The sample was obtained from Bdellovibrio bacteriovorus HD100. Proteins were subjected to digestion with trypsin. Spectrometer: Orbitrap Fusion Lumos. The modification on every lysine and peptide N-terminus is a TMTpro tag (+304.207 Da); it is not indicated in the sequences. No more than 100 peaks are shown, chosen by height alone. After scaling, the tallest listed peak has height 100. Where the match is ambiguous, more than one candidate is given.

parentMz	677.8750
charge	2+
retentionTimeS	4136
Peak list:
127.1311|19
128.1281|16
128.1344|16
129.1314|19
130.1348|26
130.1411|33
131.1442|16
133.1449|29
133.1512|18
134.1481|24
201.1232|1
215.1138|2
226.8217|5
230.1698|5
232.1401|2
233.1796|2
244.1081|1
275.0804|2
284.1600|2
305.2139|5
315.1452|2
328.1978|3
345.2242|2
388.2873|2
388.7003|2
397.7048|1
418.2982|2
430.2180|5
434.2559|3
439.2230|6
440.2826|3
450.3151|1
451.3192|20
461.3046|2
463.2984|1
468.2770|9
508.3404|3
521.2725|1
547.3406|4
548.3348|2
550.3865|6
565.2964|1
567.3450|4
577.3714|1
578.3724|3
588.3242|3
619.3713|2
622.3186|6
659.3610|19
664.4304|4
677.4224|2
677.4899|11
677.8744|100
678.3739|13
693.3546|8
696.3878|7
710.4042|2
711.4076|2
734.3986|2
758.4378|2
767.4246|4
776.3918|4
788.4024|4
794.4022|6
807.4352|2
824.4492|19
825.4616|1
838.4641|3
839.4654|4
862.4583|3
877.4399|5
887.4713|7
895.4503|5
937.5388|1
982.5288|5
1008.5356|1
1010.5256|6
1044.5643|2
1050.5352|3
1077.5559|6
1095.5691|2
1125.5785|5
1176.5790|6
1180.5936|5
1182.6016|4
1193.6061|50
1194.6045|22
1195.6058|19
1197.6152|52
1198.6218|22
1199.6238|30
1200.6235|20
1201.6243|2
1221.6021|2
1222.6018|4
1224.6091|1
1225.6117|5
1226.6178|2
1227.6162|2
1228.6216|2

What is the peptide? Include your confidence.
YVEAGWLGR
Chance of being right: 99%

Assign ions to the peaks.
y2 = 232.14, y3 = 345.22, y5 = 588.32, y6 = 659.36, y7 = 788.40, y8 = 887.47, b1 = 468.28, b2 = 567.35, b3 = 696.39, b4 = 767.42, b5 = 824.45, b6 = 1010.53, y2-NH3 = 215.11, y3-NH3 = 328.20, a1 = 440.28, a6 = 982.53, p^2 = 677.87, internal AGW = 315.15, intact tag = 305.21, reporter ion = 127.13, reporter ion = 128.13, reporter ion = 128.13, reporter ion = 129.13, reporter ion = 130.13, reporter ion = 130.14, reporter ion = 131.14, reporter ion = 133.14, reporter ion = 133.15, reporter ion = 134.15, p^2 13C = 678.37
Likely also present: GVSADQISIVSYGK, charge 3, m/z 678.06; its peaks: y1 = 451.32, b2 = 461.30, y2 = 508.34, b3 = 548.33, b4 = 619.37, b5 = 734.40, y4 = 758.44, b6 = 862.46